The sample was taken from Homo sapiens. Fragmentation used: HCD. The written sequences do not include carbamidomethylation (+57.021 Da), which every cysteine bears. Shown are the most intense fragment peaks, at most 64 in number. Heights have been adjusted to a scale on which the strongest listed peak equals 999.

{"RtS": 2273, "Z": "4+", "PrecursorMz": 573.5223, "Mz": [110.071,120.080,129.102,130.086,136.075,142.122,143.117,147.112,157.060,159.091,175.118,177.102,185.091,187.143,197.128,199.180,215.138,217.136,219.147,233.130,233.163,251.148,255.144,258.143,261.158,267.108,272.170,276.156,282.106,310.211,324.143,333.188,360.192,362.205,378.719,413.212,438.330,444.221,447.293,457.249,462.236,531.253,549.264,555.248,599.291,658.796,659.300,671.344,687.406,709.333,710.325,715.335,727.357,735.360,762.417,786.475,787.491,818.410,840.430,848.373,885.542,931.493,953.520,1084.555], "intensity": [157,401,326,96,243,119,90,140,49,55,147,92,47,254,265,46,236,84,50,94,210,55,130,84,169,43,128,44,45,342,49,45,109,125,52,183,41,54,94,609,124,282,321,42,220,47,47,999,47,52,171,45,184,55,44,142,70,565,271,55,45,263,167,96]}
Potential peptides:
#1 KGFESPSDNSSAMLLQWHEK 99%
Modifications: none; Chemical formula: C100H151N27O33S; Intensity explained: 36%; Bonds covered: 12 of 19; Source protein: Actin-related protein 2/3 complex subunit 5 (ARPC5, O15511); Location: 112-131; Taxon: Homo sapiens
Ions assigned: 120.080 [imm F]; 129.102 [y1-H2O]; 549.264 [b5]; 531.253 [b5-H2O]; 840.430 [y6]; 599.291 [y4]; 727.357 [y5]; 413.212 [y3]; 710.325 [y5-NH3]; 953.520 [y7]; 110.071 [imm H]; 147.112 [y1]; 462.236 [b4]; 130.086 [y1-NH3]; 1084.555 [y8]; 258.143 [y2-H2O]; 159.091 [imm W]; 848.373 [b8]; 444.221 [b4-H2O]; 709.333 [y5-H2O]; 333.188 [b3]; 715.335 [b7-H2O]; 276.156 [y2]